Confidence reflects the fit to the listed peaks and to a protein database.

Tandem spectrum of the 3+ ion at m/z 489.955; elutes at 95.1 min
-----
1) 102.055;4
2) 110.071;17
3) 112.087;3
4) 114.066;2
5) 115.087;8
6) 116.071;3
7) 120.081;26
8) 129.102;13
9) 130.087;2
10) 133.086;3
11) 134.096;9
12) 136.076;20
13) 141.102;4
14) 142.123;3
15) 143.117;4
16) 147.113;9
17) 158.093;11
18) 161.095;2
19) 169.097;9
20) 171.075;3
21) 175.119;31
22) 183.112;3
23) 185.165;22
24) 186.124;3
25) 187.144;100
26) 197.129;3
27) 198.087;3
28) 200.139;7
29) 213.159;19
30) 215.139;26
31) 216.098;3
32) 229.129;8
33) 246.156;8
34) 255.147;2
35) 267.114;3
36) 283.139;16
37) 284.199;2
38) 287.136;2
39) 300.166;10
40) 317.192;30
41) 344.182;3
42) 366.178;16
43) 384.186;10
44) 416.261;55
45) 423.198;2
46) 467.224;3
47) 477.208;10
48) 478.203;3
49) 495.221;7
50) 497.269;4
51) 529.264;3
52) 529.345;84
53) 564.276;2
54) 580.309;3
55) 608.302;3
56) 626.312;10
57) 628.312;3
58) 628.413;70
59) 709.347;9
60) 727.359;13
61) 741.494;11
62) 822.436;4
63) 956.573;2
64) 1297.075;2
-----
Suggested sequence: TIEPANTLVLVAAR, near certain, 99%
Modifications: none; Elemental formula: C65H114N18O20; Monoisotopic mass: 1466.8457 Da; Share of listed intensity explained: 75%; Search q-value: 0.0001; Observed mass: 1466.843 Da; Order not fixed by the main ion series: T1-I2, P4-N6
Assigned peaks:
-----
1) 102.055;4 [E immonium]
2) 110.071;17 [?]
3) 112.087;3 [R-NH3 immonium]
4) 114.066;2 [?]
5) 115.087;8 [?]
6) 116.071;3 [?]
7) 120.081;26 [?]
8) 129.102;13 [?]
9) 130.087;2 [?]
10) 133.086;3 [?]
11) 134.096;9 [?]
12) 136.076;20 [?]
13) 141.102;4 [internal-PA-CO]
14) 142.123;3 [?]
15) 143.117;4 [?]
16) 147.113;9 [?]
17) 158.093;11 [y1-NH3]
18) 161.095;2 [?]
19) 169.097;9 [internal-PA]
20) 171.075;3 [?]
21) 175.119;31 [y1]
22) 183.112;3 [?]
23) 185.165;22 [internal-LV-CO]
24) 186.124;3 [?]
25) 187.144;100 [a2]
26) 197.129;3 [b2-H2O]
27) 198.087;3 [internal-NT-H2O]
28) 200.139;7 [?]
29) 213.159;19 [internal-LV]
30) 215.139;26 [b2]
31) 216.098;3 [internal-NT]
32) 229.129;8 [y2-NH3]
33) 246.156;8 [y2]
34) 255.147;2 [?]
35) 267.114;3 [?]
36) 283.139;16 [internal-PAN]
37) 284.199;2 [internal-LVA]
38) 287.136;2 [internal-ANT]
39) 300.166;10 [y3-NH3]
40) 317.192;30 [y3]
41) 344.182;3 [b3]
42) 366.178;16 [?]
43) 384.186;10 [internal-PANT]
44) 416.261;55 [y4]
45) 423.198;2 [?]
46) 467.224;3 [?]
47) 477.208;10 [?]
48) 478.203;3 [?]
49) 495.221;7 [?]
50) 497.269;4 [internal-PANTL]
51) 529.264;3 [?]
52) 529.345;84 [y5]
53) 564.276;2 [?]
54) 580.309;3 [?]
55) 608.302;3 [b6-H2O]
56) 626.312;10 [b6]
57) 628.312;3 [?]
58) 628.413;70 [y6]
59) 709.347;9 [b7-H2O]
60) 727.359;13 [b7]
61) 741.494;11 [y7]
62) 822.436;4 [b8-H2O]
63) 956.573;2 [?]
64) 1297.075;2 [?]
-----

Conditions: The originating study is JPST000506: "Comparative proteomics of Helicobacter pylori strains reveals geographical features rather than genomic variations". Experimental condition: organism: Helicobacter pylori. Proteins were cut into peptides with trypsin.